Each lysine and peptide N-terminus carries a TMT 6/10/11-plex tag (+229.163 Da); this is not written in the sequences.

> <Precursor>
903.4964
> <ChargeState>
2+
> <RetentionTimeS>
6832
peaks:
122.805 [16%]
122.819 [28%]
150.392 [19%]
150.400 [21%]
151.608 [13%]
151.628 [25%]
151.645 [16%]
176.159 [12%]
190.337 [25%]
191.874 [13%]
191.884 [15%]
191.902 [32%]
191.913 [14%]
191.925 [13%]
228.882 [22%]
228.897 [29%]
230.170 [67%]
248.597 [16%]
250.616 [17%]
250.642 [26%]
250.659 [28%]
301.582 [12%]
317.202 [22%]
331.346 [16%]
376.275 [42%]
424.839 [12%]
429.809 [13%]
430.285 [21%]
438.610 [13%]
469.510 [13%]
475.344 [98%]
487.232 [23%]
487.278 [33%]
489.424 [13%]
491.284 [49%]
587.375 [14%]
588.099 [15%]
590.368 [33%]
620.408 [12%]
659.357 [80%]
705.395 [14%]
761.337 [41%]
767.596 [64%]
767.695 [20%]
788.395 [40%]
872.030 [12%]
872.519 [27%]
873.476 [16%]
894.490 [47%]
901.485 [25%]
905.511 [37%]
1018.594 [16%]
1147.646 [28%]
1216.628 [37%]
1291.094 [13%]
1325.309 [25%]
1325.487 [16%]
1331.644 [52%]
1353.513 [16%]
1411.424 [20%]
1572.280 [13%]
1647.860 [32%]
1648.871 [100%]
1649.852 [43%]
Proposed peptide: SLNDEISLDDVK
Confidence in the match: 99%
Close rivals: none
PTMs: only the fixed ones; Molecular formula: C72[13C]8H134N16[15N]2O28; Monoisotopic mass: 1804.9824 Da; Explained intensity: 38%; Cleavages seen: 9 of 11; Organism: Lacticaseibacillus rhamnosus; Observed mass: 1804.978 Da; Residues the ladder does not order: N3-D4, S7-L8
Ions assigned:
230.17 cleaved tag
317.20 b1
376.28 y1
430.29 b2
475.34 y2
590.37 y3
659.36 b4
705.40 y4
788.40 b5
894.49 precursor-H2O^2
901.49 b6
905.51 y6
1018.59 y7
1147.65 y8
1216.63 b9
1331.64 b10

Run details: Material from Lacticaseibacillus rhamnosus was analysed. Experimental condition: strain: BS-Pro-8 (KCTC 15876BP); material: bacterial vesicles (extracellular vesicles and cell-derived vesicles, pooled); method: TMT 6-plex, nano-LC C18, Orbitrap Exploris 480; tmt channels: extracellular vesicles and cell-derived vesicles. Proteins were digested with trypsin. Fragmentation mode: HCD.